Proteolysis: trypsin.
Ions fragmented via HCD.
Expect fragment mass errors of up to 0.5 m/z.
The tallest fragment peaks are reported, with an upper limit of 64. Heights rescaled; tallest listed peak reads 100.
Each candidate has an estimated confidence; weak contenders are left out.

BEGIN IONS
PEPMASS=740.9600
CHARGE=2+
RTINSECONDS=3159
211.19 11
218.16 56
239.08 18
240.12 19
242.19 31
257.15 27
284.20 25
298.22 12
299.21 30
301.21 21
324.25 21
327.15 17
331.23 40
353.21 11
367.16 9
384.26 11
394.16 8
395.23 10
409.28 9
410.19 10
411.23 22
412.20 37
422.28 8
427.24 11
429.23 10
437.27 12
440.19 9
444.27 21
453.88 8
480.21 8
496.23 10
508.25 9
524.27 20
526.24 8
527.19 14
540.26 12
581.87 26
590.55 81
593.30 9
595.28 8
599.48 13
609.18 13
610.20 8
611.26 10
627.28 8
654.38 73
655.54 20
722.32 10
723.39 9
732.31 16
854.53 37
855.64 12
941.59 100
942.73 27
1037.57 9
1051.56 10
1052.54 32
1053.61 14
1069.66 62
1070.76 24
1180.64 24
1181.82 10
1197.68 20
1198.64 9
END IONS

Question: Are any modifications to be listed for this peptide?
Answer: None.

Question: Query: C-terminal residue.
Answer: Lysine (K)

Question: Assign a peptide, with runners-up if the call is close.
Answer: IGIQQSLSPLLIAK
P(correct): 99%
Could also be: none

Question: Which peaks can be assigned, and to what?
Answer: 941.59 -> y9 | 654.38 -> y6 | 1069.66 -> y10 | 218.16 -> y2 | 331.23 -> y3 | 854.53 -> y8 | 412.20 -> b4 | 942.73 -> y9 iso1 | 284.20 -> b3 | 1180.64 -> y11-NH3 | 1070.76 -> y10 iso1 | 444.27 -> y4 | 655.54 -> y6 iso1 | 1197.68 -> y11 | 599.48 -> y11++ | 855.64 -> y8 iso1 | 540.26 -> b5 | 384.26 -> a4 | 427.24 -> y4-NH3 | 395.23 -> b4-NH3 | 722.32 -> b7-H2O | 1181.82 -> y11-NH3 iso1 | 1198.64 -> y11 iso1 | 1037.57 -> b10 | 394.16 -> b4-H2O | 627.28 -> b6

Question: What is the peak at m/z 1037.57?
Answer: m/z 1037.57 represents b10, namely the first 10 residues (IGIQQSLSPL), charge 1+.